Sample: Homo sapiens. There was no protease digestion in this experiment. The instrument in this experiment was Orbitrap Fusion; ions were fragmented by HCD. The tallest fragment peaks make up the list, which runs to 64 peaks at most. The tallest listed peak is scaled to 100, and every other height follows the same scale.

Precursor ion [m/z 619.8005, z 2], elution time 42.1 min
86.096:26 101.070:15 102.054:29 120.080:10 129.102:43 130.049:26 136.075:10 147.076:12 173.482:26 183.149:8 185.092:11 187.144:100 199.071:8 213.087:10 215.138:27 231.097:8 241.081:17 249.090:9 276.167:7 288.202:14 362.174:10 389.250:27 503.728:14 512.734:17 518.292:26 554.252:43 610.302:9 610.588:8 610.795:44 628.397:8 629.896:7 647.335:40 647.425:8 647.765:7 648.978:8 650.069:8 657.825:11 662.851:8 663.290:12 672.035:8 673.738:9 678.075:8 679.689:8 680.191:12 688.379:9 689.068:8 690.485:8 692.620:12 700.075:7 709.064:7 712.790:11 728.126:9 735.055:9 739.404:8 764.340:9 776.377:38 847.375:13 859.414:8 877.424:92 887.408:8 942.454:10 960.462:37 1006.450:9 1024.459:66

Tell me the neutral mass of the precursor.
It comes to 1237.586 Da, via (m/z − 1.00728) × 2.

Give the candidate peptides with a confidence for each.
TLM[Oxidation]TEEETRL
Certainty: confident, 99%

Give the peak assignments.
a2 (187.144) | y7 (877.424) | y8 (1024.459) | p-H2O++ (610.795) | b9++ (554.252) | y5 (647.335) | y6 (776.377) | y8-CH4SO (960.462) | imm. E (102.054) | b2 (215.138) | y3 (389.250) | y4 (518.292) | imm. L/I (86.096) | y8++ (512.734) | y8-H2O++ (503.728) | y2 (288.202) | internal TE-H2O (213.087) | b3 (362.174) | internal M[Oxidation]T (249.090) | y8-H2O (1006.450) | y7-H2O (859.414) | internal TE (231.097)

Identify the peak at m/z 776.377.
You are looking at y6 at m/z 776.377, which corresponds to the last 6 residues (EEETRL), charge 1+.

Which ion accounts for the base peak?
m/z 187.144 is identified as a2, representing the first 2 residues (TL), charge 1+, minus CO.